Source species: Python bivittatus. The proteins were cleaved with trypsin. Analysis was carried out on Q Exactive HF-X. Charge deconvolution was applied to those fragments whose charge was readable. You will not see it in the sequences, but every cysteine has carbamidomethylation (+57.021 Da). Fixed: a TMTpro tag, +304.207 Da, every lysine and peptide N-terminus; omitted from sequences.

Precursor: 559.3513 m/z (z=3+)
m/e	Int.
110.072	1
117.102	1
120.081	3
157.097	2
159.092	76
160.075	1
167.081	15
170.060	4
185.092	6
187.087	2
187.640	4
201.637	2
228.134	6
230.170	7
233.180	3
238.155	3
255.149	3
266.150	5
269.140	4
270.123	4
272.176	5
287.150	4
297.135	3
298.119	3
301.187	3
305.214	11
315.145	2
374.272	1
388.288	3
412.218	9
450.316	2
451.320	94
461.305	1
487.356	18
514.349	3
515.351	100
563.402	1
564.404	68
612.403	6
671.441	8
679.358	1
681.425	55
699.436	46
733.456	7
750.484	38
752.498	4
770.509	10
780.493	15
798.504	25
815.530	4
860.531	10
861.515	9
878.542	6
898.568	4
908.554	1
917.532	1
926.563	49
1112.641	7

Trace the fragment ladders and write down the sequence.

Precursor: m/z 559.3513; charge: 3+; neutral mass: 1675.032 Da.

y ladder from the C-terminus, baseline water + proton = 19.018:
y1 451.320: +432.302 = K(+304.21)
y2 564.404: +113.084 = L/I
y3 750.484: +186.080 = W
y4 878.542: +128.058 = Q
From: last y ion; to: whole peptide (MH+); difference: 797.50 = residues left unassigned

b series, read from the N-terminus, beginning at a proton (1.007):
b2 515.351: +514.344 = a mass that would fit L/I + P, after taking off the terminal +304.21
b3 612.403: +97.052 = P
b4 699.436: +87.033 = S
b5 798.504: +99.068 = V
b6 926.563: +128.059 = Q
b7 1112.641: +186.078 = W
Remaining mass between the last b ion and MH+ - H2O: 545.39 = a mass that would fit K(+304.21) + L/I

Reading, N- to C-terminus: [gap 514.344]PSVQWLK (unresolved stretches are given as masses). L stands for leucine or isoleucine, which have the same mass.

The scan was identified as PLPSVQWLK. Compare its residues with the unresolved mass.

The gap of 514.344 is (+304.21)-PL, calculated 514.344.
Total: 1675.032 Da calculated, 1675.032 Da from the precursor.

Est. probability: 99%
Interpreted peaks: b2+ = 515.351; y1+ = 451.320; imm(W) = 159.092; y2+ = 564.404; b4-H2O+ = 681.425; b6+ = 926.563; b4+ = 699.436; y3+ = 750.484; b5+ = 798.504; a2+ = 487.356; int PS-H2O = 167.081; b5-H2O+ = 780.493; cleaved tag = 305.214; y4-H2O+ = 860.531; a5+ = 770.509; int PSVQ = 412.218; y4-NH3+ = 861.515; a4+ = 671.441; y3-NH3+ = 733.456; b7+ = 1112.641; int PS = 185.092; b3+ = 612.403; y4+ = 878.542; int VQ = 228.134; a6+ = 898.568; int QW-CO = 287.150; int PS-CO = 157.097; int QW = 315.145; a1+ = 374.272; b6-H2O+ = 908.554